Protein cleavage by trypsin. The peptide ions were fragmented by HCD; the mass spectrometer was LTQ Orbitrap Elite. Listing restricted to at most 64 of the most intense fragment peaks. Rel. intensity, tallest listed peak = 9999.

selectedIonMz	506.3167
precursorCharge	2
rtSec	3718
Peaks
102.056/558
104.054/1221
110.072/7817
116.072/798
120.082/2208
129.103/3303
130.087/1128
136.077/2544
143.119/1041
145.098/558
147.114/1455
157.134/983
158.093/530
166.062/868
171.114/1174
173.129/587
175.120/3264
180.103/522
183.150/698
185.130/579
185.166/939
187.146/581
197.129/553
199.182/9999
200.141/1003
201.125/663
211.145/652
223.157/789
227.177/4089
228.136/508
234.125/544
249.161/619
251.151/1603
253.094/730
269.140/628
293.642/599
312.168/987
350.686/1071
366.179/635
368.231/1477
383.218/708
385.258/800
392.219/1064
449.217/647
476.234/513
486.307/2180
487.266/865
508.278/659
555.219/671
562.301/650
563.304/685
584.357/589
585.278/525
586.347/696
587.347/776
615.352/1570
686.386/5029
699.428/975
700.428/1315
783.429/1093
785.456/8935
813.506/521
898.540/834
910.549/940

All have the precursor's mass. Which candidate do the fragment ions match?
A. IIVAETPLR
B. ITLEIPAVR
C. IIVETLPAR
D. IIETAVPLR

A
The matched b and y ions number 8 for A, 2 for B, 5 for C and 5 for D.

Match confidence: confident
Annotation: imm E 102.056; int(VA-CO) 143.119; y1-NH3 158.093; int(VA) 171.114; y1 175.120; int(PL-CO) 183.150; a2 199.182; int(PL) 211.145; b2 227.177; y3-NH3 368.231; y3 385.258; y4 486.307; y5 615.352; y6 686.386; y7 785.456; y8 898.540